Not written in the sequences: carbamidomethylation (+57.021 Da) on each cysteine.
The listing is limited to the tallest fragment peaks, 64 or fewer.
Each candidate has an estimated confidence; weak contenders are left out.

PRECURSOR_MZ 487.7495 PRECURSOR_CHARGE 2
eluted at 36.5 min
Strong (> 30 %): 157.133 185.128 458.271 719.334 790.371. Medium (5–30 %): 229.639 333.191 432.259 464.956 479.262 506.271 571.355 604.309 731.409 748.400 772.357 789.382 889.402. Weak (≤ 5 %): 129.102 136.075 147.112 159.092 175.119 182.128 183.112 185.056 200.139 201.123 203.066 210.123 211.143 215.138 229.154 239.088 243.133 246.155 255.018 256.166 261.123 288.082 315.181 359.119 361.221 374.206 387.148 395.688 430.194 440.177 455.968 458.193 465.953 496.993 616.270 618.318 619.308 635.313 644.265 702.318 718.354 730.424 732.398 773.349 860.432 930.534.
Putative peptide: ALAN(deam)GDVWK
Probability: 99%
Also possible: nothing close
Mass error: -2.5 ppm
Matched intensity: 63%
Bonds covered: 6 of 8
Species: Homo sapiens
Order not fixed by the main ion series: A1-L2, G5-D6
Peak identities: 790.37 y_7, 157.13 a_2, 185.13 b_2, 719.33 y_6, 333.19 y_2, 604.31 y_5, 432.26 y_3, 772.36 y_7-H2O, 256.17 b_3, 129.10 y_1-H2O, 147.11 y_1, 387.15 internal-N(deam)GDV, 288.08 internal-N(deam)GD, 395.69 y_7++, 359.12 internal-AN(deam)GD, 159.09 immonium W, 773.35 y_7-NH3, 315.18 y_2-H2O

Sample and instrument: The sample was taken from Homo sapiens. These are HCD spectra.